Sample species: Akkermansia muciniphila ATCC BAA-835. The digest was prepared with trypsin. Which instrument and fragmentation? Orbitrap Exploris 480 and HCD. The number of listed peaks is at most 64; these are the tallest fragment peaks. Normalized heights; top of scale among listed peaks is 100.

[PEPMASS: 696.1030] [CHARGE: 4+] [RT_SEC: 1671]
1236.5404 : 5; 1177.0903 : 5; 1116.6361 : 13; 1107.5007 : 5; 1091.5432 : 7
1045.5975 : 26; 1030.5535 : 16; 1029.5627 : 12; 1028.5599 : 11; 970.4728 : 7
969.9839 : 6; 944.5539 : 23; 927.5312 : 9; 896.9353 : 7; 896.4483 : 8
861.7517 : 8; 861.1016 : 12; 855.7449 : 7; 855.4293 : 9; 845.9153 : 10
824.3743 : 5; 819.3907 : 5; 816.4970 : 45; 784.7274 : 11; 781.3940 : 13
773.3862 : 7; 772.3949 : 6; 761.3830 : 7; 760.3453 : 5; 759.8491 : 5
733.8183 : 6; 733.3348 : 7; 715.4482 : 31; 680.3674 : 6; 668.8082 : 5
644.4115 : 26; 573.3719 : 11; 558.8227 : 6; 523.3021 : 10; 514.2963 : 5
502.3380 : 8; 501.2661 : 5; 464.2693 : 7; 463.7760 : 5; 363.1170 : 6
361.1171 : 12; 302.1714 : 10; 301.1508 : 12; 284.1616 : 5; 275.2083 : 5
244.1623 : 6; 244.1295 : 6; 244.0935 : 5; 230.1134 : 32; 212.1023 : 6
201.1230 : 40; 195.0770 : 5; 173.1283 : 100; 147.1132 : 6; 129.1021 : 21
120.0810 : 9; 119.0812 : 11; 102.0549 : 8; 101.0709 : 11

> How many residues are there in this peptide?
A total of 26 residues.

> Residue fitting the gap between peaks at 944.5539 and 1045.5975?
The gap comes to 101.0436. The residue that fits is threonine (T), residue mass 101.0477.

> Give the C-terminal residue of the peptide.
Lysine (K).

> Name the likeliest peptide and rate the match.
#1 SLTQAVDKFTESDNEATQTAAANLKK - firm, 99%

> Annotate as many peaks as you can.
101.0709  immonium Q
102.0549  immonium E
120.0810  immonium F
129.1021  y1-H2O
147.1132  y1
173.1283  a2
201.1230  b2
212.1023  int(TQ-H2O)
230.1134  int(TQ)
244.0935  int(NE)
244.1295  int(DK)
275.2083  y2
284.1616  b3-H2O
301.1508  int(TQA)
302.1714  b3
463.7760  y9-H2O²⁺
464.2693  y9-NH3²⁺
501.2661  b5
502.3380  y4
514.2963  y10-H2O²⁺
523.3021  y10²⁺
558.8227  y11²⁺
573.3719  y5
644.4115  y6
680.3674  y13²⁺
715.4482  y7
759.8491  b14-H2O²⁺
760.3453  b14-NH3²⁺
772.3949  y15-H2O²⁺
781.3940  y15²⁺
784.7274  y22³⁺
816.4970  y8
824.3743  b15-H2O²⁺
845.9153  y16²⁺
861.1016  y24³⁺
896.4483  y17²⁺
927.5312  y9-NH3
944.5539  y9
969.9839  y18²⁺
1028.5599  y10-NH3
1029.5627  y10-NH3 M+1
1045.5975  y10
1091.5432  y20²⁺
1116.6361  y11